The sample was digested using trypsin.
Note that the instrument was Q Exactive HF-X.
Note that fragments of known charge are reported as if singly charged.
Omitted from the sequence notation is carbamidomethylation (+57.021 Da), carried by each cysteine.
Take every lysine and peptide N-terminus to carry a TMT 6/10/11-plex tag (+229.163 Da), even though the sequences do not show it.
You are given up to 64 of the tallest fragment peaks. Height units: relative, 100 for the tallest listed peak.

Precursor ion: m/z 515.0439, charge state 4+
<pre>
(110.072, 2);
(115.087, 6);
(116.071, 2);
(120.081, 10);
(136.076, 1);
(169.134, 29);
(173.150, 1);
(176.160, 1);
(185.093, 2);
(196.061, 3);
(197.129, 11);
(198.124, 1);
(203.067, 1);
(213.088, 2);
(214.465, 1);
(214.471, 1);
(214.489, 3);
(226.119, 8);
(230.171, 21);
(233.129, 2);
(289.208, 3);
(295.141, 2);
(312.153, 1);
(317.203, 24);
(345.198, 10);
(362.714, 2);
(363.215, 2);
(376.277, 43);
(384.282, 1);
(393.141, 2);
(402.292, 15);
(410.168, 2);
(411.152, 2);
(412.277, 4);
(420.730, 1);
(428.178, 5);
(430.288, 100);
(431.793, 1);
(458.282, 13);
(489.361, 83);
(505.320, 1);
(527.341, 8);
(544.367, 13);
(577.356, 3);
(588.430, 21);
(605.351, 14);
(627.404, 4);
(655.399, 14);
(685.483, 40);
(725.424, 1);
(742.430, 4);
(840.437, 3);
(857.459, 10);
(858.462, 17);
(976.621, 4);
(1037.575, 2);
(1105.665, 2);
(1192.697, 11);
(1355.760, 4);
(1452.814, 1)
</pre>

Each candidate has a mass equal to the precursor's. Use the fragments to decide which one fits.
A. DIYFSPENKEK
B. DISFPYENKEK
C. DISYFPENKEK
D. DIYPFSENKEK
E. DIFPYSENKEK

Option E: DIFPYSENKEK. Compare the matched b and y ions: 7 for A, 7 for B, 7 for C, 8 for D and 11 for E.

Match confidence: 99%
Peak identities: 376.277 (y1 +K), 505.320 (y2 +E), 431.793 (y3++ +K), 976.621 (y4 +N), 1105.665 (y5 +E), 1192.697 (y6 +S), 1355.760 (y7 +Y), 1452.814 (y8 +P), 345.198 (b1 +D), 458.282 (b2 +I), 605.351 (b3 +F), 317.203 (a1), 430.288 (a2), 577.356 (a3), 120.081 (immonium F), 136.076 (immonium Y), 230.171 (cleaved tag)